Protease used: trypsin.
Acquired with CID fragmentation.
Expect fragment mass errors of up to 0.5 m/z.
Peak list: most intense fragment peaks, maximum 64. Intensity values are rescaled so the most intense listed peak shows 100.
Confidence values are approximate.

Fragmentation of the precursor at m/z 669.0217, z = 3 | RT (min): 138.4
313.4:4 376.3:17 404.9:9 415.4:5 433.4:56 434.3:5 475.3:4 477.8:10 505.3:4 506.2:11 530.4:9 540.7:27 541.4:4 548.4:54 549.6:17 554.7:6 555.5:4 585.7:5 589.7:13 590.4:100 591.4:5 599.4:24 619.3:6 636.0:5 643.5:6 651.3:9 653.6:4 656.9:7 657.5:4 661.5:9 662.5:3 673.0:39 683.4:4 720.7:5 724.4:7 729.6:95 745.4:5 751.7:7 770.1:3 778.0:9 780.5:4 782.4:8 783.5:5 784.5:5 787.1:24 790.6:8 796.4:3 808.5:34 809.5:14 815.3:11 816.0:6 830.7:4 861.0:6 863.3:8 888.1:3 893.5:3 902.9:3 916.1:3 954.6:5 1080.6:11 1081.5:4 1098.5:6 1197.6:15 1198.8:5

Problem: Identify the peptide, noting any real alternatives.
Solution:
1. [TMT6plex]-FYDPMAGSVFLDGK[TMT6plex]: 0.99

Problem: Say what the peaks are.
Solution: 376.3 y1 | 433.4 y2 | 548.4 y3 | 661.5 y4 | 808.5 y5 | 404.9 y5 2+ | 954.6 b6 | 477.8 b6 2+ | 506.2 b7 2+ | 1098.5 b8 | 1197.6 b9 | 599.4 b9 2+ | 673.0 b10 2+ | 729.6 b11 2+ | 787.1 b12 2+ | 415.4 y2-H2O | 530.4 y3-H2O | 643.5 y4-H2O | 790.6 y5-H2O | 1080.6 b8-H2O | 590.4 b9-H2O 2+ | 778.0 b12-H2O 2+ | 815.3 b13 2+ or y13 2+ | 434.3 y2 iso1 | 549.6 y3 iso1 | 662.5 y4 iso1 | 809.5 y5 iso1 | 1081.5 b8-H2O iso1 | 1198.8 b9 iso1

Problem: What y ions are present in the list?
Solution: y1, y2, y3, y4 and y5.

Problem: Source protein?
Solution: ATP-dependent translocase ABCB1 (Abcb1a, P21447), residues 1082 to 1095; the same sequence is also encoded elsewhere (other genes: 1).

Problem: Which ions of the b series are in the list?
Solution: b6, b7, b8, b9, b10, b11 and b12.

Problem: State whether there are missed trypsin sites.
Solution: Zero.